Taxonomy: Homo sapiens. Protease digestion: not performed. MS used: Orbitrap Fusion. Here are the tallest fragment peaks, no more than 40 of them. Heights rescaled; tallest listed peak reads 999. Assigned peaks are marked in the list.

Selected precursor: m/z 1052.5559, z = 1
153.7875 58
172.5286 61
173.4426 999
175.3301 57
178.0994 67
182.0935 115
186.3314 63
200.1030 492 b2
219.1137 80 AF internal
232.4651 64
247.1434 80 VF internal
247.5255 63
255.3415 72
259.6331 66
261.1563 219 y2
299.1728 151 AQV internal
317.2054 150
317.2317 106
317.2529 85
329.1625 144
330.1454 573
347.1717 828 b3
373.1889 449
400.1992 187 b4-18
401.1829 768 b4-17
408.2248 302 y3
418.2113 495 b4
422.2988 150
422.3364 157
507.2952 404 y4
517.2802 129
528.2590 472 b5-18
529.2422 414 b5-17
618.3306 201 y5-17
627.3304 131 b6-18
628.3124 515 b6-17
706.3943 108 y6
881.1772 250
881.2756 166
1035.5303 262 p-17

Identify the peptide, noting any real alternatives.
QAFAQVFNK (confidence 0.99)

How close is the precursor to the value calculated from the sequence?
The calculated m/z equals 1052.5524; accordingly, the error equals +3.4 ppm.

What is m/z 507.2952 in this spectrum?
The peak at m/z 507.2952 comes from y4, that is, the last 4 residues (VFNK), charge 1+.